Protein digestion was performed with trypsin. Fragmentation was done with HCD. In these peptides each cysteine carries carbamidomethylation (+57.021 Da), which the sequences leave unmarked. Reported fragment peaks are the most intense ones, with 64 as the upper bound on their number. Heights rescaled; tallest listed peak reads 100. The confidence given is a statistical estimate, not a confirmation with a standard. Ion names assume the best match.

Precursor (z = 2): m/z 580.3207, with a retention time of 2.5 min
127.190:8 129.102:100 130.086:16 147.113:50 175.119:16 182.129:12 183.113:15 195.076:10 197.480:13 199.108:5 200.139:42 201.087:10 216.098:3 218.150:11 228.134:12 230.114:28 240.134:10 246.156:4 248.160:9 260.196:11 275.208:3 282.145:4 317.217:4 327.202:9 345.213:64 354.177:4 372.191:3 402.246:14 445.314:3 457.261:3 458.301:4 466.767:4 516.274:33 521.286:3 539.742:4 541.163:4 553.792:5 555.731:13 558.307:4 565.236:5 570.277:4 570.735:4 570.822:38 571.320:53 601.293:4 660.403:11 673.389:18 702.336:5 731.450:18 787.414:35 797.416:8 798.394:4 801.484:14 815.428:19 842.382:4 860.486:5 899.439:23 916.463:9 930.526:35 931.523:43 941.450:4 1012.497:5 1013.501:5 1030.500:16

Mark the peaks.
m/z 147.113: y1
m/z 248.160: y2
m/z 345.213: y3
m/z 458.301: y4
m/z 673.389: y6
m/z 801.484: y7
m/z 930.526: y8
m/z 230.114: b2
m/z 601.293: b5
m/z 702.336: b6
m/z 815.428: b7
m/z 129.102: y1-H2O
m/z 130.086: y1-NH3
m/z 327.202: y3-H2O
m/z 521.286: y9-NH3 2+
m/z 797.416: b7-H2O
m/z 798.394: b7-NH3
m/z 571.320: prec-H2O 2+
m/z 354.177: internal EKN-H2O
m/z 372.191: internal EKN

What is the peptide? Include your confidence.
#1 TQEKNTLPTK [high]

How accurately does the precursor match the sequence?
+2.1 ppm, based on a calculated m/z of 580.3195.

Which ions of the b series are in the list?
b2, b5, b6 and b7.